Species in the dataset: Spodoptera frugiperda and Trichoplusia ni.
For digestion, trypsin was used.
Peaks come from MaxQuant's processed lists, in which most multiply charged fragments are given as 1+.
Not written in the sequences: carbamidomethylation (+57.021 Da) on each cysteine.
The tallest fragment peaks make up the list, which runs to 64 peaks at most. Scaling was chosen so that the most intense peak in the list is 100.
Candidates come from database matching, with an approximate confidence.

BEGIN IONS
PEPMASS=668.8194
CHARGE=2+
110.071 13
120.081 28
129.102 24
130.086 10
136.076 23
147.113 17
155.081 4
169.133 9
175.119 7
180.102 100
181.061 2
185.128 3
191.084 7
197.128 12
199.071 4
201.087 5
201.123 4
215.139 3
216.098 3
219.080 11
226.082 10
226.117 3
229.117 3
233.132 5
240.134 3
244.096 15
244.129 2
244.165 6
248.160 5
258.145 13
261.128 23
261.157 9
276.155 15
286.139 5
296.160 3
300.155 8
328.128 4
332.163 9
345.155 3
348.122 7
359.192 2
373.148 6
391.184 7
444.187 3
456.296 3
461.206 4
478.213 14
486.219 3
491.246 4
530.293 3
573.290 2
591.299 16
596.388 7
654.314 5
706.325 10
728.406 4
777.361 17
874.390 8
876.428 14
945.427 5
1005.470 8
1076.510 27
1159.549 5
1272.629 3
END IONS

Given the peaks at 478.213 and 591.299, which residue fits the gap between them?
They sit 113.086 apart, and that matches leucine or isoleucine (L/I) (residue mass 113.084).

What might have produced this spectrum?
- IM[Oxidation]AEVADLSDEK	almost certain

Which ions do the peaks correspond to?
- 147.113: y1
- 276.155: y2
- 391.184: y3
- 478.213: y4
- 591.299: y5
- 706.325: y6
- 777.361: y7
- 876.428: y8
- 1005.470: y9
- 1076.510: y10
- 261.128: b2
- 332.163: b3
- 461.206: b4
- 129.102: y1-18
- 130.086: y1-17
- 258.145: y2-18
- 573.290: y5-18
- 345.155: y6-17^2
- 1159.549: y11-64
- 197.128: b2-64
- 233.132: a2
- 286.139: VAD internal
- 300.155: AEV internal
- 348.122: M[Oxidation]AE internal

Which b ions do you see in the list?
b2, b3 and b4.

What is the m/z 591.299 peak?
m/z 591.299 represents y5, namely the last 5 residues (LSDEK), charge 1+.

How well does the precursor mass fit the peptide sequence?
The m/z should be 668.8187 in theory, so the error is +1.1 ppm.

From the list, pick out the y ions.
y1, y2, y3, y4, y5, y6, y7, y8, y9 and y10.